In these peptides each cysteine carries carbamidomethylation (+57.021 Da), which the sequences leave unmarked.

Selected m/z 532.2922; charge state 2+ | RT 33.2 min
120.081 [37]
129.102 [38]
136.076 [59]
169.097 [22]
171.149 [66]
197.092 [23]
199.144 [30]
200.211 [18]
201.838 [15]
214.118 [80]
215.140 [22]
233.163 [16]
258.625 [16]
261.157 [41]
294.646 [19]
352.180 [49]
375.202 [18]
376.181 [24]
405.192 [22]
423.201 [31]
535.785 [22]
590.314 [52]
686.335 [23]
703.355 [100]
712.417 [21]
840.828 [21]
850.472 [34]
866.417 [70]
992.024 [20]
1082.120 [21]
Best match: VNFLTLDNK
Probability correct: 99%
Elemental formula: C48H78N12O15; Theoretical neutral mass: 1062.5710 Da; Precursor mass error: -1.0 ppm; Explained intensity: 34%; Cleavages seen: 4 of 8; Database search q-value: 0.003; Neutral mass: 1062.570 Da
Peak annotations: {"immonium F": 120.081, "y1-H2O": 129.102, "b2-NH3": 197.092, "b2": 214.118, "y2": 261.157, "int NFL": 375.202, "y3": 376.181, "y5": 590.314, "y7": 850.472}

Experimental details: Experimental condition: organism: Plasmodium falciparum. The digesting enzyme was trypsin. Method used for fragmentation: HCD.